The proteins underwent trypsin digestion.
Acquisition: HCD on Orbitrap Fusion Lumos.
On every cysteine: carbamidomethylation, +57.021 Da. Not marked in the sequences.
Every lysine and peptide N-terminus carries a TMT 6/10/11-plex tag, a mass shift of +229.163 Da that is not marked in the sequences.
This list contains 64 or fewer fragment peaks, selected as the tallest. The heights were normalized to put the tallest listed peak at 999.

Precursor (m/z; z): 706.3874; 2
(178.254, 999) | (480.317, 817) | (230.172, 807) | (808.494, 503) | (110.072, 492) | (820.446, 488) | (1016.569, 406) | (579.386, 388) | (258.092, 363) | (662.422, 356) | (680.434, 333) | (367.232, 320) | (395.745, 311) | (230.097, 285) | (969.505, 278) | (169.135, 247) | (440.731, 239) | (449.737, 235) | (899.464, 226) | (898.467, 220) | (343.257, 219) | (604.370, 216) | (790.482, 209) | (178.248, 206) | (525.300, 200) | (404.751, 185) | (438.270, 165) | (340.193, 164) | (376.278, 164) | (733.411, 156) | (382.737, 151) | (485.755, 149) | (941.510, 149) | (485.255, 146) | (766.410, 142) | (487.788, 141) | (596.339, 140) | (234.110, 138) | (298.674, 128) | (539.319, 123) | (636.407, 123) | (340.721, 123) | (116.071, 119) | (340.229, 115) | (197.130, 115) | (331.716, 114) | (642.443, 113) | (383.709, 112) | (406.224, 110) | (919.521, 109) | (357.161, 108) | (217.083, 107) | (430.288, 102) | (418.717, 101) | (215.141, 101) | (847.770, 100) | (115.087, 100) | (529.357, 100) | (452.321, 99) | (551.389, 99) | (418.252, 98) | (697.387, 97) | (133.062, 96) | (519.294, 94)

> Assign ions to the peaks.
133.062 (y1), 234.110 (y2), 343.257 (b1), 480.317 (b2), 579.386 (b3), 680.434 (b4), 808.494 (b5), 404.751 (b5++), 217.083 (y2-NH3), 662.422 (b4-H2O), 790.482 (b5-H2O), 395.745 (b5-H2O++), 452.321 (a2), 551.389 (a3), 697.387 (parent-H2O++), 110.072 (immonium H), 230.172 (tag ion)

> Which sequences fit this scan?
{"LHVTQPCLTN": "firm"}

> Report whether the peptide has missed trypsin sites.
None present.

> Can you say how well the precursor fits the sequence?
The computed m/z is 706.3819; the error is therefore +7.8 ppm.

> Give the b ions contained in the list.
b1, b2, b3, b4 and b5.

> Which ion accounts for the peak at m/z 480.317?
The ion at m/z 480.317 is b2, corresponding to the first 2 residues (LH), charge 1+.